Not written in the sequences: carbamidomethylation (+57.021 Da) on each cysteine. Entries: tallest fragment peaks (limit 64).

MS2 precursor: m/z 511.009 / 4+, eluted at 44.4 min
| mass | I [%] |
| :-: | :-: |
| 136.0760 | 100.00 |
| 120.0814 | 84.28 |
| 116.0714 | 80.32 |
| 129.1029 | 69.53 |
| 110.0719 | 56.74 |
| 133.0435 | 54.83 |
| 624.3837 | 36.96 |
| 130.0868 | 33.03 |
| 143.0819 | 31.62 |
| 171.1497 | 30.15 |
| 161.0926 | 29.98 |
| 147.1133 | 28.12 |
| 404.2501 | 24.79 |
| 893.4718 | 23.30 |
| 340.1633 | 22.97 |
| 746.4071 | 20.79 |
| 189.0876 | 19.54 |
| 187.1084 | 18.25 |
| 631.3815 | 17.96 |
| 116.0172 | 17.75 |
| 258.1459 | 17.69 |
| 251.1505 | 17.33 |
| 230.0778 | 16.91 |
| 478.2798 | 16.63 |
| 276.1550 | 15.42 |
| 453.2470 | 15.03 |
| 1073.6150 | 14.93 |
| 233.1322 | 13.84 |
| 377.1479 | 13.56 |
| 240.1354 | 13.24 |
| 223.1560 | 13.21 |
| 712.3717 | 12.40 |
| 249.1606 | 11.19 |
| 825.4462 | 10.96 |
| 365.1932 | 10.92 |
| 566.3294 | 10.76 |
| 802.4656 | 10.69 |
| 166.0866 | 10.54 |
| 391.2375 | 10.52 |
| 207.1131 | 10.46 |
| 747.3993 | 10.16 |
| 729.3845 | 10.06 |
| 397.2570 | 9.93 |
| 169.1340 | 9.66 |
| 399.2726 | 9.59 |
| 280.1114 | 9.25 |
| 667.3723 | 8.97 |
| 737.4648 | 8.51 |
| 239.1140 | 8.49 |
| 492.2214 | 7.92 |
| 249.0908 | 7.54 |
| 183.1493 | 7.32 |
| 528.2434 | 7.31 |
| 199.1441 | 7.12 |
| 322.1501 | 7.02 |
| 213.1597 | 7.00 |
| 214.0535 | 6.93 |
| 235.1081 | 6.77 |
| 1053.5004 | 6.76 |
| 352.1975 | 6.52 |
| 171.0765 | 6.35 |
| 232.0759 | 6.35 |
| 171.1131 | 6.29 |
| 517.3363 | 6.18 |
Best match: STTTHILYACFDNIKEK (99%)
PTMs: only the fixed ones; Chemical formula: C90H141N23O29S; Calculated mass: 2039.9986 Da; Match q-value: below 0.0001; From protein: Small ribosomal subunit protein uS7 (rpsG, A0A0B7GTV5); Position in protein: 37-53
Matched peaks:
- 136.0760: imm Y
- 120.0814: imm F
- 129.1029: y1-H2O
- 110.0719: imm H
- 133.0435: imm C(cam)
- 130.0868: y1-NH3
- 161.0926: a2
- 147.1133: y1
- 404.2501: y3
- 893.4718: y7
- 340.1633: TTH internal
- 746.4071: y6
- 189.0876: b2
- 631.3815: y5
- 258.1459: y2-H2O
- 251.1505: HI internal
- 230.0778: DN internal
- 276.1550: y2
- 453.2470: TTHI internal
- 377.1479: FDN internal
- 223.1560: HI-CO internal
- 365.1932: y6-NH3^2
- 207.1131: YA-CO internal
- 729.3845: y6-NH3
- 239.1140: TH internal
- 528.2434: b5
- 322.1501: TTH-H2O internal
- 235.1081: YA internal
- 1053.5004: y8
- 352.1975: THI internal
- 171.0765: b2-H2O
- 232.0759: AC internal
- 517.3363: y4

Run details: The digest was prepared with trypsin. Acquired on Q Exactive.